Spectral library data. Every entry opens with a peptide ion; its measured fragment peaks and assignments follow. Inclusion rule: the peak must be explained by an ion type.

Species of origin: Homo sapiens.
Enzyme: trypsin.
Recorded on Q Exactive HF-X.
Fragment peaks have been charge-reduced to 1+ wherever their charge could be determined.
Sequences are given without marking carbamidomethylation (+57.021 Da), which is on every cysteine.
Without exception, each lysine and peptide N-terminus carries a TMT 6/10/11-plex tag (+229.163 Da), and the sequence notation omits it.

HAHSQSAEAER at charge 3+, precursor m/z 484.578
110.072 | 100 (imm(H))
175.120 | 32 (y1+)
288.168 | 18 (b3++)
367.231 | 39 (b1+)
395.711 | 16 (b5++)
438.268 | 70 (b2+)
575.280 | 40 (y5+)
662.315 | 15 (y6+)
Estimated confidence: confident, 99%